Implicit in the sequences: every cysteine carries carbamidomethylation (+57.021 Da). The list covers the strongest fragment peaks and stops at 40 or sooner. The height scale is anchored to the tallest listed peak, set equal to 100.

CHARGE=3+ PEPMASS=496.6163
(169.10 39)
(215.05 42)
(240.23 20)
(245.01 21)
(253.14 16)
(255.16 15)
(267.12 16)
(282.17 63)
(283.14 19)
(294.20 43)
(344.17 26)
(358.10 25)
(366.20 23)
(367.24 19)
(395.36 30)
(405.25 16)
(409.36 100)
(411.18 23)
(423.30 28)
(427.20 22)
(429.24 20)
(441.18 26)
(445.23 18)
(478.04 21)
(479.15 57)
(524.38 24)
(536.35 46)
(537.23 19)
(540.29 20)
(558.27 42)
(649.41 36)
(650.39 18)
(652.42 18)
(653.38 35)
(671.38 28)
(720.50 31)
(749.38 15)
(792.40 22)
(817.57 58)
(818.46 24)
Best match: LTVDEIPAILEKF
Probability correct: 0.99
Mods: none; Explained intensity: 52%; Bond coverage: 8 of 12; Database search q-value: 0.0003
Interpreted peaks:
ion	m/z
y2	294.20
y3	423.30
y4	536.35
y5	649.41
y6	720.50
y7	817.57
y7^2	409.36
b4	429.24
b5	558.27
b6	671.38
y3-H2O	405.25
b5-H2O	540.29
b10-H2O^2	524.38
b2 or b4^2	215.05
b4-H2O or b8-H2O^2	411.18
y4 M+1	537.23
y5 M+1	650.39
y7 M+1	818.46

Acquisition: Sample details: organism: enrichment culture (Acetobacterium wieringae and Comamonas sp.); material: cells; medium: H2/bicarbonate minimal medium; treatment: isoprene; time: 10 days. Digest: trypsin. Peptides were fragmented with HCD and the spectra were recorded on Orbitrap Fusion Lumos. The fragment scans are low resolution (about ±0.5 m/z).